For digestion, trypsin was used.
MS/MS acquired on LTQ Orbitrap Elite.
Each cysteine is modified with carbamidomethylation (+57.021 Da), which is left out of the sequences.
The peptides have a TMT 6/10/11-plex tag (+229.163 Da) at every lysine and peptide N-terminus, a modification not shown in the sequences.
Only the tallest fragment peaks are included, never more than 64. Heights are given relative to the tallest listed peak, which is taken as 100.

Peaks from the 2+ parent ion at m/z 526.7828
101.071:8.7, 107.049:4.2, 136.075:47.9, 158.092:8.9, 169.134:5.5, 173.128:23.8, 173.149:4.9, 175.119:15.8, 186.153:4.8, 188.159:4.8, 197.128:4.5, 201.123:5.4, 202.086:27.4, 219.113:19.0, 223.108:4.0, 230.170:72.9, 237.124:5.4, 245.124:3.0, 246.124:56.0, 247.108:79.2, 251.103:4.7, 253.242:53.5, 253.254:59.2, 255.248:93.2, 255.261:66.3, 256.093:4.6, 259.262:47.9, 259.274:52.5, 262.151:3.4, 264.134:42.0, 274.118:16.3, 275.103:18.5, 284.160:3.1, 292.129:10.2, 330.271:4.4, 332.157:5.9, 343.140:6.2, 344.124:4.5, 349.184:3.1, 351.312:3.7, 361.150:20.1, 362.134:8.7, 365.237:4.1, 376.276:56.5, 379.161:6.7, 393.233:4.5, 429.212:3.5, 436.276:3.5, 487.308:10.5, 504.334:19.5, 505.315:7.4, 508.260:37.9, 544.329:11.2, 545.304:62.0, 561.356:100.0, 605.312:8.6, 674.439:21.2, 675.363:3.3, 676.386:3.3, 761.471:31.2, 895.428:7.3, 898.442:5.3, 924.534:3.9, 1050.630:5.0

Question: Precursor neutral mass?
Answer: Mass (neutral) 1051.551 Da, computed as (m/z − 1.00728) × 2.

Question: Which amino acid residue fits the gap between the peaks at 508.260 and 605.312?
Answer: It works out to 97.052, which fits proline (P) (residue mass 97.053).

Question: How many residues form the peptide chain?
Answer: Length: 7 residues.

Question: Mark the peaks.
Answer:
136.075,imm. Y
158.092,y1-NH3
175.119,y1
230.170,tag ion
245.124,y2-NH3
262.151,y2
332.157,y3-NH3
349.184,y3
365.237,a1
393.233,b1
508.260,b2
545.304,y5
605.312,b3

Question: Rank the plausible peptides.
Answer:
  YDPVSSR: near certain

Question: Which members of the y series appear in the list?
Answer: y1, y2, y3 and y5.

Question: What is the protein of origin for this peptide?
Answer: Phosphatidylinositol 4-kinase type 2 (MGAL_10B006427, A0A8B6FSX9), residues 276 to 282.